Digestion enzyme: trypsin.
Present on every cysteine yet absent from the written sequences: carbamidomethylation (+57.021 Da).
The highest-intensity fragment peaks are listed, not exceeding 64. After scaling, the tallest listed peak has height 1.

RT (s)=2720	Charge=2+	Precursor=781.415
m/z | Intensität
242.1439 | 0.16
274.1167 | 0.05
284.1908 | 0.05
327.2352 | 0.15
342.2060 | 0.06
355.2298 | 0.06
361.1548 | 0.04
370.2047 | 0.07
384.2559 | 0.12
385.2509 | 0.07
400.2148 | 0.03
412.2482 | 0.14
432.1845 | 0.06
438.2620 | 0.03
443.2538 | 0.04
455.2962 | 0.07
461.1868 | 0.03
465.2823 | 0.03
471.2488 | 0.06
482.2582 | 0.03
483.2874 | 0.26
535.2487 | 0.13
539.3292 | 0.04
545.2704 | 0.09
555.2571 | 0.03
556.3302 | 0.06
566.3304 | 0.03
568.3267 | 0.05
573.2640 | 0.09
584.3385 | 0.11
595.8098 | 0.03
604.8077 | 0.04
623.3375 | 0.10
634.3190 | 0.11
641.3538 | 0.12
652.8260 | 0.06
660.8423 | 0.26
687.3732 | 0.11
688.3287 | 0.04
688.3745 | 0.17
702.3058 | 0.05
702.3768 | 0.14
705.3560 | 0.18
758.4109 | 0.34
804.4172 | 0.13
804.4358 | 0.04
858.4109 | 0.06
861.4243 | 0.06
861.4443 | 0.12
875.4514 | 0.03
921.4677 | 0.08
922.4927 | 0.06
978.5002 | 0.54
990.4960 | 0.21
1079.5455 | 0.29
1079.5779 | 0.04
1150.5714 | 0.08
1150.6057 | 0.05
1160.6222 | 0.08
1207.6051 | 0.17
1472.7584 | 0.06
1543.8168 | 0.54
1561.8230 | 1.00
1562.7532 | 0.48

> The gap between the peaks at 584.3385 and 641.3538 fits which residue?
A gap of 57.0153 fits glycine (G), residue mass 57.0215.

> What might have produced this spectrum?
AGIIGATGYAGNEIVR
Confidence in the match: high

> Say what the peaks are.
242.14 is b3; 327.24 is a4; 355.23 is b4; 384.26 is a5; 412.25 is b5; 455.30 is a6; 465.28 is b6-18; 483.29 is b6; 566.33 is b7-18; 584.34 is b7; 623.34 is b8-18; 641.35 is b8; 660.84 is y13(2+); 687.37 is y6; 758.41 is y7; 804.42 is b9; 875.45 is b10; 921.47 is y8; 978.50 is y9; 1079.55 is y10; 1150.57 is y11; 1207.61 is y12; 1472.76 is y15-18; 1561.82 is parent
Looks chimeric with: LCEGIEGVAVEMQK (2+), giving 274.12 is b2; 535.25 is y4; 573.26 is b5; 634.32 is y5; 702.31 is b6; 705.36 is y6; 861.44 is y8